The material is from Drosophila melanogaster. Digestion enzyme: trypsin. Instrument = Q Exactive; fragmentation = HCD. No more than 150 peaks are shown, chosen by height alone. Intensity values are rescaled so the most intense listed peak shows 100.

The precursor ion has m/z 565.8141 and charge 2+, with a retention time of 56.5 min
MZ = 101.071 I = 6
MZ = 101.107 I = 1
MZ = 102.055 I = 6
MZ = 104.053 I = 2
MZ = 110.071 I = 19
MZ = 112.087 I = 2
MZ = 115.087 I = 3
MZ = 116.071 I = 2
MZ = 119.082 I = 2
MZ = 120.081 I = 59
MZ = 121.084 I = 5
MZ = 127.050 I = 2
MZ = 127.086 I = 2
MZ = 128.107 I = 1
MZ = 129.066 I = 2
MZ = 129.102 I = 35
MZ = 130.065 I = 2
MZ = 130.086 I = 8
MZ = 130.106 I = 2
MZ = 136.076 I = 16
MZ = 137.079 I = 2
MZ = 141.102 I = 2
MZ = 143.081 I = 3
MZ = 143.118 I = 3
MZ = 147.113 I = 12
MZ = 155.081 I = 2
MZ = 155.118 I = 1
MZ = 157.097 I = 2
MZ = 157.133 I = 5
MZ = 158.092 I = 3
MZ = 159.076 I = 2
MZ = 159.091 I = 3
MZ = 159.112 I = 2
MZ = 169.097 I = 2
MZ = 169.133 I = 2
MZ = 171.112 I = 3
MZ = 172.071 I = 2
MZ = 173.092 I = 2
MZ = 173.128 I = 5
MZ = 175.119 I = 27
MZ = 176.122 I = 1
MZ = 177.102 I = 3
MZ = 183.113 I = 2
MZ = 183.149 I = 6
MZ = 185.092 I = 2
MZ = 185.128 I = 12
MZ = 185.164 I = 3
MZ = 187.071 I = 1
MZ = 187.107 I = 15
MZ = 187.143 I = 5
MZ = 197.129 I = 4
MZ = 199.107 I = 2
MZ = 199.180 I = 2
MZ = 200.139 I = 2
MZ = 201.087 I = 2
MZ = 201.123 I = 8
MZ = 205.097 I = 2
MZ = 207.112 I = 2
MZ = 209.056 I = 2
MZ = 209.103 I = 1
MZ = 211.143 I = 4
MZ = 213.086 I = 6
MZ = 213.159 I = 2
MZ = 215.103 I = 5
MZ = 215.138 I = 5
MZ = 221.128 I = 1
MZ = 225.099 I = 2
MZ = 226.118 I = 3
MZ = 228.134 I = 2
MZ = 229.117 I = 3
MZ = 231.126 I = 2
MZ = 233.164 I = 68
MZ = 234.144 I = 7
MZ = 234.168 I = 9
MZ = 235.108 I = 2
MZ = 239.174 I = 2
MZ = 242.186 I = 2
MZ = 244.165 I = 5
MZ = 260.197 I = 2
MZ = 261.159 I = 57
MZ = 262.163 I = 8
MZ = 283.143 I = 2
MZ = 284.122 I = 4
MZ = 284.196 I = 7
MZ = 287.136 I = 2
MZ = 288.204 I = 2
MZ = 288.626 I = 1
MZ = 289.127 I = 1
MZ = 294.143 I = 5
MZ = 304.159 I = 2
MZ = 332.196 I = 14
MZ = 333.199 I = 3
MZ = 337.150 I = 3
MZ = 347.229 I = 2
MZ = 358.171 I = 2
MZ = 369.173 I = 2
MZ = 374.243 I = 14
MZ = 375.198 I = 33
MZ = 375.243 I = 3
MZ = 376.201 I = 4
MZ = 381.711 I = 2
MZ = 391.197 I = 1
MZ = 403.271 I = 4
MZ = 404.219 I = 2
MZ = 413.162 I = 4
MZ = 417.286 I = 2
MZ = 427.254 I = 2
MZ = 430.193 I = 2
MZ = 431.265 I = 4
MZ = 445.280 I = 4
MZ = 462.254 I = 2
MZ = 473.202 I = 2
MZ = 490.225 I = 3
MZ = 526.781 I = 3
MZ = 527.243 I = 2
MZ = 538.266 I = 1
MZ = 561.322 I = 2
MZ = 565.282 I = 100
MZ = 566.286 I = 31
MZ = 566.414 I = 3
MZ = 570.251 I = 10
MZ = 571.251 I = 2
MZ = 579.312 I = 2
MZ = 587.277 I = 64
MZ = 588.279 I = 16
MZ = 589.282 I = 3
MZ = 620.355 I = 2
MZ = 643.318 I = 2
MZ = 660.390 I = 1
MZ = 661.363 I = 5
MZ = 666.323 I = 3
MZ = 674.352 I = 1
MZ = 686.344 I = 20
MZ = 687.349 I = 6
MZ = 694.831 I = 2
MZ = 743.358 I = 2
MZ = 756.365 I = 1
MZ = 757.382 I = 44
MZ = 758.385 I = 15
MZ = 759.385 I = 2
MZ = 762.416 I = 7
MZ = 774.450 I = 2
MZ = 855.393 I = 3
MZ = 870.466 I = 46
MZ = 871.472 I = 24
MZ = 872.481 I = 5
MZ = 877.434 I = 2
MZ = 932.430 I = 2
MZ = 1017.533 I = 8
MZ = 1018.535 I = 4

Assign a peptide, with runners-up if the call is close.
IFLAVPDAER, high, 99%

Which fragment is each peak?
102.055  imm. E
112.087  imm. R-NH3
120.081  imm. F
121.084  imm. F iso1
143.118  internal AV-CO
157.133  internal LA-CO
158.092  y1-NH3
159.076  internal DA-CO
169.133  internal VP-CO
171.112  internal AV
173.092  internal AE-CO
175.119  y1
176.122  y1 iso1
185.092  internal PD-CO
185.128  internal LA
187.071  internal DA
197.129  internal VP
201.087  internal AE
213.086  internal PD
233.164  a2
234.168  a2 iso1
261.159  b2
262.163  b2 iso1
284.122  internal PDA
284.196  internal LAV
287.136  y2-NH3
294.143  y5^2
304.159  y2
332.196  internal FLA
333.199  internal FLA iso1
358.171  y3-NH3
374.243  b3
375.198  y3
375.243  b3 iso1
376.201  y3 iso1
417.286  a4
431.265  internal FLAV
445.280  b4
473.202  y4-NH3
490.225  y4
570.251  y5-NH3
571.251  y5-NH3 iso1
587.277  y5
588.279  y5 iso1
589.282  y5 iso2
686.344  y6
687.349  y6 iso1
757.382  y7
758.385  y7 iso1
759.385  y7 iso2
870.466  y8
871.472  y8 iso1
872.481  y8 iso2
1017.533  y9
1018.535  y9 iso1

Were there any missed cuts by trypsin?
Count: 0.